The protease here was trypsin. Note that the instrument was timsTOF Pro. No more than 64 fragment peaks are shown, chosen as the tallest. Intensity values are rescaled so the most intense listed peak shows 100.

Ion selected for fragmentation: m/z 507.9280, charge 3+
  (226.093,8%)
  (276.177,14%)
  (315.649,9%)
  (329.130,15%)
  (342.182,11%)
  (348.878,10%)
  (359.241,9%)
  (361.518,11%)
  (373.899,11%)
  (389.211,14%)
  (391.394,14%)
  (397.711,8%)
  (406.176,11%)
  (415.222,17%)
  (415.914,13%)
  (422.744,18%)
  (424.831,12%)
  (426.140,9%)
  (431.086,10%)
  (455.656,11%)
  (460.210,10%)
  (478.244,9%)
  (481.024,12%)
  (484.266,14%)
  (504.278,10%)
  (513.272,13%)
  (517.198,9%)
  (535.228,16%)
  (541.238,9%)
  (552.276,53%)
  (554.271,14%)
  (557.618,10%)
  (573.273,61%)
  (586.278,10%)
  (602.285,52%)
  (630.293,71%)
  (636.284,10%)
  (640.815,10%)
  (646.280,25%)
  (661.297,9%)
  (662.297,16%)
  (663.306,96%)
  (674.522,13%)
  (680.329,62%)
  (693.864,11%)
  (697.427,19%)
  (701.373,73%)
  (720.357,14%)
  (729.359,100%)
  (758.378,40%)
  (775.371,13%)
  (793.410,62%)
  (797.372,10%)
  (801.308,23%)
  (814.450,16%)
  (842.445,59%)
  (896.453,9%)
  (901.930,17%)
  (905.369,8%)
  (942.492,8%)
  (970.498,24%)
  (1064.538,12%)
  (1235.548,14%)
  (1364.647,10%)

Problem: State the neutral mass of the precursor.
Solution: 1520.762 Da; that is (m/z − 1.00728) times 3.

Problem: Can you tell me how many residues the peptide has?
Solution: Its length is 14 residues.

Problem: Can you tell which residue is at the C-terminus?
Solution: It is lysine (K).

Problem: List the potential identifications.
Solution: RFGPN[Deamidated]GVLQYGQGK [fairly high]

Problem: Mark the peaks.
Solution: a2 (276.177) | b6^2+ (315.649) | y4 (389.211) | int VLQY (504.278) | y5 (552.276) | b5 (573.273) | b6 (630.293) | y6-17 (663.306) | y6 (680.329) | b7 (729.359) | y7 (793.410) | a8 (814.450) | b8 (842.445) | b9 (970.498) | y10 (1064.538)

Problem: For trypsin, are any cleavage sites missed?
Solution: Missed sites: 1, after R1.

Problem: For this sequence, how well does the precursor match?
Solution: m/z calculated: 507.9318. Resulting error: -7.5 ppm.